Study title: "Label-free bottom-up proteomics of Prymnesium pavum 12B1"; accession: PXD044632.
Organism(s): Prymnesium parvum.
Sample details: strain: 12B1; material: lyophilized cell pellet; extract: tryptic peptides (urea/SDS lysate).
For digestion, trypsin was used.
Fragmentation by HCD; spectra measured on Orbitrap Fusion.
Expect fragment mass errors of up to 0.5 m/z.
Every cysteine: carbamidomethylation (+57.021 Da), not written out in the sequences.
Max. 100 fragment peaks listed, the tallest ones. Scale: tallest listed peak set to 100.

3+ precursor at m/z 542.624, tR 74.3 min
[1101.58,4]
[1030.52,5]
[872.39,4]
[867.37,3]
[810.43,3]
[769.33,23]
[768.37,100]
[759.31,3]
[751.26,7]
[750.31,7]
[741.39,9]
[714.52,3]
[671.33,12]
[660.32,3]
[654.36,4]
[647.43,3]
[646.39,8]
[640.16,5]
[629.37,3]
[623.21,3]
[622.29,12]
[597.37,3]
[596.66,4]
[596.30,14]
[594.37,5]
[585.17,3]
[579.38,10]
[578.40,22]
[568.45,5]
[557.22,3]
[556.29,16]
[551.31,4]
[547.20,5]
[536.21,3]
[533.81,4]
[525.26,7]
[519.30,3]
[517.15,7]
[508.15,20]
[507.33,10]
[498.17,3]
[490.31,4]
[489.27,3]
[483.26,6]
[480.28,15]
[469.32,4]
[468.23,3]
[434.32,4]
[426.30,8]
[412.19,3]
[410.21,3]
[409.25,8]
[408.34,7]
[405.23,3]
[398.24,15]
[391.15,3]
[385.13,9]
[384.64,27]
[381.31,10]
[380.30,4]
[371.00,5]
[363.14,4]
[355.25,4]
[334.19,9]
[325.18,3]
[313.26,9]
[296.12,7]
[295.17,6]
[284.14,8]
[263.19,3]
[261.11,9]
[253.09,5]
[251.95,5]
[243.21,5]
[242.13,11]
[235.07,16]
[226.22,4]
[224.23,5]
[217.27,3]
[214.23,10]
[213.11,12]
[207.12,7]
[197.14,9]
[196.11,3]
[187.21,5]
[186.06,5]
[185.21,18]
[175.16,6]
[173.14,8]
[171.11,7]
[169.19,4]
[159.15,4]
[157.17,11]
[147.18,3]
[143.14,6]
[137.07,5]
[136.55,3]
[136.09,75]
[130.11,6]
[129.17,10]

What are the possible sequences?
QLAIVAYVPDSAHNK
Assignment confidence: very high, 99%

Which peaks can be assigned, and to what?
y7 at 768.37 | Imm-Y at 136.09 | y7++ at 384.64 | y7 13C at 769.33 | b6-H2O at 578.40 | y5 at 556.29 | y4++ at 235.07 | y3 at 398.24 | b6 at 596.30 | y6 at 671.33 | b2 at 242.13 | y1-H2O at 129.17 | b7-H2O at 741.39 | b3 at 313.26 | y2 at 261.11 | b4-NH3 at 409.25 | b4 at 426.30 | b3-NH3 at 296.12 | b5 at 525.26 | b3-H2O at 295.17 | y9 at 1030.52 | y10++ at 551.31 | y10 at 1101.58 | y8++ at 434.32 | y8 at 867.37 | b4-NH3 13C at 410.21 | y1 at 147.18 | y5 13C at 557.22

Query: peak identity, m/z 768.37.
At m/z 768.37: y7, corresponding to the last 7 residues (PDSAHNK), charge 1+.

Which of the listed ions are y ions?
y1, y2, y3, y4, y5, y6, y7, y8, y9 and y10.

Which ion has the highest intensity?
Assignment for m/z 768.37: y7, i.e. the last 7 residues (PDSAHNK), charge 1+.